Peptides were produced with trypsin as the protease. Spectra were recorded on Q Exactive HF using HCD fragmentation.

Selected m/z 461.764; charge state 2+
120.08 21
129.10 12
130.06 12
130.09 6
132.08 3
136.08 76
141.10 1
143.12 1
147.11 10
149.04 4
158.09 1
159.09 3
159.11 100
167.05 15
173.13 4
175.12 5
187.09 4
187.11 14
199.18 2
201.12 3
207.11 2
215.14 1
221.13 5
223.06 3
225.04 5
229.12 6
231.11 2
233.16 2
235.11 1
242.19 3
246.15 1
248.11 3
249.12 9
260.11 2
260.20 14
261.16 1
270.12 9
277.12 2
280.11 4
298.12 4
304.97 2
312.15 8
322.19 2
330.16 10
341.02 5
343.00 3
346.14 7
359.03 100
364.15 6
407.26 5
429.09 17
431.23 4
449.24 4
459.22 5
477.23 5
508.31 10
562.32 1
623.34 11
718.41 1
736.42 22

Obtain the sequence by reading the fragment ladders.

The neutral mass is 921.513 Da for the 2+ precursor at m/z 461.764.

y series, read from the C-terminus, starting from water plus a proton (19.018):
y1 147.11: +128.09 = K
y2 260.20: +113.09 = L/I
y3 407.26: +147.06 = F
y4 508.31: +101.05 = T
y5 623.34: +115.03 = D
y6 736.42: +113.08 = L/I
What remains between the final y ion and the whole peptide (MH+)? 186.10 = tentatively S + V, order unknown

Result: [186.10]LDTFLK, incomplete where a mass is shown. L stands for leucine or isoleucine, which have the same mass.

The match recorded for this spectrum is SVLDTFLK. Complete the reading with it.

SV accounts for the 186.10 gap (calc. 186.100).
Calculated mass 921.517 Da; observed 921.513 Da.

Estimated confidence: 99%
Peak annotations: y1 147.11; y2 260.20; y3 407.26; y4 508.31; y5 623.34; y6 736.42; b2 187.11; y1-H2O 129.10; y1-NH3 130.09; y2-H2O 242.19; y6-H2O 718.41; a2 159.11; int. LDT-H2O 312.15; int. LDT 330.16; int. DTF-H2O 346.14; int. DTF 364.15; int. LDTF 477.23; immonium F 120.08